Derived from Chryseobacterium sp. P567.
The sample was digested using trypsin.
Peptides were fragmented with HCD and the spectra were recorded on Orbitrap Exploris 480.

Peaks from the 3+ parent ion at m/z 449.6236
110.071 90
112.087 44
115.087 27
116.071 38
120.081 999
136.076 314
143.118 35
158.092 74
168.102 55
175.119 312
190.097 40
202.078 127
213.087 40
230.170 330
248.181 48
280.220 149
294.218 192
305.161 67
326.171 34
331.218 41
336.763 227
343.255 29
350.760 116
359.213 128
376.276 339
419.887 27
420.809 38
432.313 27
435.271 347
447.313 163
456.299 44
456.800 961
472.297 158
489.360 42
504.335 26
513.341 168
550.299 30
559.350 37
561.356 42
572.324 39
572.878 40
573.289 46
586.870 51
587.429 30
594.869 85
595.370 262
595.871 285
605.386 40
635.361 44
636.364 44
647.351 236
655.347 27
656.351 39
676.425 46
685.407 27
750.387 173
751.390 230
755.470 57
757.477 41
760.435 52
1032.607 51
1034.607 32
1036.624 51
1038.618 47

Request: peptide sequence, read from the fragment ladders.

With m/z 449.6236 and charge 3+, the precursor has a neutral mass of 1345.849 Da.

For the y series, read from the C-terminus and start from water plus a proton (19.018):
y1 175.119: +156.101 = R
y3 435.271: +260.152 = possibly F + L/I
y4 550.299: +115.028 = D
y5 647.351: +97.052 = P
y6 760.435: +113.084 = L/I
Remainder from the last y ion to MH+: 586.42 = K(+229.16) with the terminal +229.16

The steps fix (tmt)-K(tmt)LPD[260.152]R, where a mass stands for residues that they leave open. L = Leu or Ile.

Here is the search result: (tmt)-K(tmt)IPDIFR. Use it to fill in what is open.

Gap 260.152 -> IF (260.152)
Calculated mass 1345.849 Da; observed 1345.849 Da.

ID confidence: secure, 99%
Peak identities:
112.09 → Imm-R-NH3
120.08 → Imm-F
158.09 → y1-NH3
175.12 → y1
213.09 → int. PD
230.17 → cleaved tag
294.22 → b1^2
305.16 → y2-NH3
326.17 → int. IPD
350.76 → b2^2
435.27 → y3
456.80 → b4^2
504.34 → b5-H2O^2
513.34 → b5^2
550.30 → y4
586.87 → b6^2
587.43 → b1
647.35 → y5
760.44 → y6